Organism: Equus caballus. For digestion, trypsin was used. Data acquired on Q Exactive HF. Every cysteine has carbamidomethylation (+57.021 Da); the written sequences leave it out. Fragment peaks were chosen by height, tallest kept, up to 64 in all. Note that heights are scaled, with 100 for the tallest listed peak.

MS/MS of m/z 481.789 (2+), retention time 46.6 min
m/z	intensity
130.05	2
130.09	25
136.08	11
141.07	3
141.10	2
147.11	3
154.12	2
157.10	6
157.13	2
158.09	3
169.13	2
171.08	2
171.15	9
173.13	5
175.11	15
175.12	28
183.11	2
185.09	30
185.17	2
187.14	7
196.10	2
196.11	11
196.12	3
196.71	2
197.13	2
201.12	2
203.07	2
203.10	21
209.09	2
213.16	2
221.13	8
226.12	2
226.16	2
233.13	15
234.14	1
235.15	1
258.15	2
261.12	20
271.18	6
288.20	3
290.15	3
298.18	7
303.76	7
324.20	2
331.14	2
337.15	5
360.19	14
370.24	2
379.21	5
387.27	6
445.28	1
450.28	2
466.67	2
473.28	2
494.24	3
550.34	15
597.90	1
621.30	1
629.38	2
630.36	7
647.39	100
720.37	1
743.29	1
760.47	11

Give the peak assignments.
136.08 immonium Y; 158.09 y1-NH3; 175.11 a2; 175.12 y1; 185.09 b2-H2O; 185.17 int VL-CO; 203.10 b2; 213.16 int VL; 233.13 int PY-CO; 261.12 int PY; 271.18 y2-NH3; 288.20 y2; 298.18 b3-H2O; 324.20 y5²⁺; 360.19 int PYV; 370.24 y3-NH3; 387.27 y3; 473.28 precursor-NH3²⁺; 550.34 y4; 630.36 y5-NH3; 647.39 y5; 760.47 y6

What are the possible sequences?
TTIPYVLR
Assignment confidence: near certain